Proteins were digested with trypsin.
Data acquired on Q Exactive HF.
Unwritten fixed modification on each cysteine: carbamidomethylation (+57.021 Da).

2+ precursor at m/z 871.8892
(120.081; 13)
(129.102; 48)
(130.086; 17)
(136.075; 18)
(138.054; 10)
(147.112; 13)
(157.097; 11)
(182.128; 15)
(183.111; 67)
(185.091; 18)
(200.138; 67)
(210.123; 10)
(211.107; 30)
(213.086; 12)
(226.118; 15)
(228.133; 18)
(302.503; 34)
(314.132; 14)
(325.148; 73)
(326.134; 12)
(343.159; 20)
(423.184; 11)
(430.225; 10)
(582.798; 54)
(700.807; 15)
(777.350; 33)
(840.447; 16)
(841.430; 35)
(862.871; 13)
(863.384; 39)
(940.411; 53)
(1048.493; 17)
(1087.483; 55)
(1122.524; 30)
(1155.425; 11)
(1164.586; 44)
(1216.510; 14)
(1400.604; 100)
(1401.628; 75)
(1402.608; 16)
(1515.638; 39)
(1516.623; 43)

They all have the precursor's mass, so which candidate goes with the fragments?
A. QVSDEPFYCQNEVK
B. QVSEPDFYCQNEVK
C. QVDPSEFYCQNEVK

C, QVDPSEFYCQNEVK.

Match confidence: near certain, 99%
Annotation: 120.081 F immonium; 129.102 y(1)-H2O; 130.086 y(1)-NH3; 136.075 Y immonium; 147.112 y(1); 157.097 internal PS-CO; 185.091 internal PS; 200.138 a(2); 210.123 b(2)-H2O; 211.107 b(2)-NH3; 213.086 internal DP; 228.133 b(2); 314.132 internal PSE; 325.148 b(3)-H2O; 326.134 b(3)-NH3; 343.159 b(3); 423.184 b(4)-NH3; 700.807 y(11)++; 777.350 y(6); 862.871 precursor-H2O++; 940.411 y(7); 1087.483 y(8); 1216.510 y(9); 1400.604 y(11); 1515.638 y(12)